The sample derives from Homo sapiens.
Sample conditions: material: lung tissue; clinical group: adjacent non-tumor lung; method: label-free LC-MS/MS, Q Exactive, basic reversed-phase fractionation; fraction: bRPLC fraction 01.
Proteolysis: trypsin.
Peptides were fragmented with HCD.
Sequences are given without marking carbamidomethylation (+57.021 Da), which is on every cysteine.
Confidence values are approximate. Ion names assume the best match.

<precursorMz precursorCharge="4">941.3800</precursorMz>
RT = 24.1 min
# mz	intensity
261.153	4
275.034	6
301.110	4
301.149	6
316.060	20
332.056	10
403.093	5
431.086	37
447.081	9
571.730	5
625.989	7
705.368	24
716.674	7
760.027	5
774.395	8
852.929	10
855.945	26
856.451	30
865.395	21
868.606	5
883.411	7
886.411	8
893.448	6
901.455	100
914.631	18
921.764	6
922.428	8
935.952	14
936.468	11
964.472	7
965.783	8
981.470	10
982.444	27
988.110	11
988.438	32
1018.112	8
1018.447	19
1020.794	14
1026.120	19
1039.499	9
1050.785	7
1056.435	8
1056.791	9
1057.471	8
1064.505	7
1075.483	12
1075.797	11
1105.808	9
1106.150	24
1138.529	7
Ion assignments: 705.368 [y6], 865.395 [y7 +C], 964.472 [y8 +V], 852.929 [y14++], 901.455 [y15++ +P], 981.470 [y16++ +C], 1138.529 [y19++ +EAN], 883.411 [y22+++ +RTD], 921.764 [y23+++ +D], 1018.112 [y25+++ +CE], 1075.483 [y9-H2O], 1018.447 [y25+++ isotope]
Putative IDs:
  CDGDFDCEDRTDEANCPTKRPEEVCGPTQFR isolated at M+1 [45%]
  CDGDFDCEDRTDEAN[Deamidated]CPTKRPEEVCGPTQFR [40%]
The extra dalton could be deamidation or an isotope peak.
Protein's organism: Homo sapiens
Neutral mass: 3761.491 Da (M+1 peak)